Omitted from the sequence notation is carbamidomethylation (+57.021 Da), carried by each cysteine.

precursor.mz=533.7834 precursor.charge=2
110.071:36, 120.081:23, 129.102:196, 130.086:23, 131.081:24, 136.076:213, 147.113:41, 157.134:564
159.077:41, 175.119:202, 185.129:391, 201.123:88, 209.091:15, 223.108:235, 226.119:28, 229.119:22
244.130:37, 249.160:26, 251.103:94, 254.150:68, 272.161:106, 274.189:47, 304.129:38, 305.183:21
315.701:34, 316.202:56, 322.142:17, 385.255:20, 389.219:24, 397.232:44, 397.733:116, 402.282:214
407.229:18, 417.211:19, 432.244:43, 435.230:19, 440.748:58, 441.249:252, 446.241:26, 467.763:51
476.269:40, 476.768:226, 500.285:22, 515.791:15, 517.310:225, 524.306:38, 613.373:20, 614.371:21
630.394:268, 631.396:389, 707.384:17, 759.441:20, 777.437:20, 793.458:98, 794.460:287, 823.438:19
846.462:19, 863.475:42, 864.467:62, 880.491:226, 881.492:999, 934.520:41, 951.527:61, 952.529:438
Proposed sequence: unidentified
Observed mass: 1065.552 Da

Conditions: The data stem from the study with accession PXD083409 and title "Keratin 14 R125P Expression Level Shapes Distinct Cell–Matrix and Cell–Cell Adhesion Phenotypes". The biological source of the sample is Homo sapiens. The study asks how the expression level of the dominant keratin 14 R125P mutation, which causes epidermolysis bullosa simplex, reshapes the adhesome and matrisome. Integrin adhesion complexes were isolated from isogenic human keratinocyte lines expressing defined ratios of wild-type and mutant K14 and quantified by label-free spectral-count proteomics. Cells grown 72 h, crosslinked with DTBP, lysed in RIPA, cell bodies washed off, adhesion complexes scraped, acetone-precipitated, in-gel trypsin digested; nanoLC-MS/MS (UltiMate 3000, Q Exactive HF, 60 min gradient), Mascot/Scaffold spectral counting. Sample details: material: integrin adhesion complexes from keratinocytes; time: 72 h culture; extract: DTBP-crosslinked integrin adhesion complex isolation, in-gel trypsin digestion. enzyme=trypsin. Run on Q Exactive HF.